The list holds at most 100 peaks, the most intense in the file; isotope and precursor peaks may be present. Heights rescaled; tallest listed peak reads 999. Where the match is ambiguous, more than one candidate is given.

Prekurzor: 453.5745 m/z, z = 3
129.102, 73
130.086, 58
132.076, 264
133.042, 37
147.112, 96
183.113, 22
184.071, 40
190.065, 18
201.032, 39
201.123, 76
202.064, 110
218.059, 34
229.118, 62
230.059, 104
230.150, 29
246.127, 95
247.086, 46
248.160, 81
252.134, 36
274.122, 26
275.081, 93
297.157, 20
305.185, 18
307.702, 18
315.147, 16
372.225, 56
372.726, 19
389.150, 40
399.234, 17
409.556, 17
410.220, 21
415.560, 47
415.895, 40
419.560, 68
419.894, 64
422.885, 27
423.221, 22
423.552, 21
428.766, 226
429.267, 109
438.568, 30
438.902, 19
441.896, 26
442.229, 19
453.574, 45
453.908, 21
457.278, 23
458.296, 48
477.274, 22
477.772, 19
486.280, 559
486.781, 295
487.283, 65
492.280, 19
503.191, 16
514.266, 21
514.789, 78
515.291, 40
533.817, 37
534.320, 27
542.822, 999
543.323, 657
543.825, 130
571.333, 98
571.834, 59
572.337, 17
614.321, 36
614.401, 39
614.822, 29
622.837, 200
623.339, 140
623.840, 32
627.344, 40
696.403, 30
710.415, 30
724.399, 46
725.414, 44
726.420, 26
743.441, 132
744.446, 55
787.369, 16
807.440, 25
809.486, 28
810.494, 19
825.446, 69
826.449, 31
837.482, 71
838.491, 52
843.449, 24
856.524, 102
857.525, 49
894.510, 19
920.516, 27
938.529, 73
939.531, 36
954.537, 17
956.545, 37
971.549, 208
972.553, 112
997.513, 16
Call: (cam)-GC(cam)LDIERPITK (0.90)
Formula: C57H99N17O19S
Calculated mass: 1357.7024 Da
Mass error: -0.5 ppm
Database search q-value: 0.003
Source protein: Phage tail sheath protein (FEAC_28460, A0A0D8FR14)
Species: Ferrimicrobium acidiphilum
Observed mass: 1357.702 Da
Residues whose order the peaks leave open: P8-I9
Fragment assignments: y1-H2O = 129.102, y1-NH3 = 130.086, C(cam) immonium = 133.042, y1 = 147.112, int. LD-CO = 201.123, int. LD = 229.118, y2-H2O = 230.150, int. C(cam)L-CO = 246.127, a2 = 247.086, y2 = 248.160, int. C(cam)L = 274.122, b2 = 275.081, y5(2+) = 307.702, y6(2+) = 372.225, y6(2+) 13C = 372.726, int. C(cam)LD = 389.150, int. IER = 399.234, y10(3+) = 415.560, y10(3+) 13C = 415.895, y7(2+) = 428.766, y7(2+) 13C = 429.267, parent(3+) = 453.574, parent(3+) 13C = 453.908, y4 = 458.296, y8-H2O(2+) = 477.274, y8-H2O(2+) 13C = 477.772, y8(2+) = 486.280, y8(2+) 13C = 486.781, y8(2+) 13C2 = 487.283, b4 = 503.191, int. DIER = 514.266, y9-H2O(2+) = 533.817, y9-H2O(2+) 13C = 534.320, y9(2+) = 542.822, y9(2+) 13C = 543.323, y9(2+) 13C2 = 543.825, y10-NH3(2+) = 614.321, y5 = 614.401, y10-NH3(2+) 13C = 614.822, y10(2+) = 622.837, y10(2+) 13C = 623.339, y10(2+) 13C2 = 623.840, y6 = 743.441, y6 13C = 744.446, y7 = 856.524, y7 13C = 857.525, y8 = 971.549, y8 13C = 972.553

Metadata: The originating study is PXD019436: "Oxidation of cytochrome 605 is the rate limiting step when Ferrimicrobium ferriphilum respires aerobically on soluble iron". The sample derives from Ferrimicrobium acidiphilum DSM 19497. The study asks which respiratory proteins let the acidophilic actinobacterium Ferrimicrobium acidiphilum oxidise extracellular ferrous iron, combining in situ absorbance kinetics on intact cells with genomic and proteomic analysis. For the proteome, a single cell pellet was digested and fractionated offline into 12 fractions, each analysed by LC-MS/MS. Experimental condition: strain: DSM 19497; material: cells. Protein cleavage by trypsin. Spectra were recorded on Orbitrap Fusion using HCD fragmentation.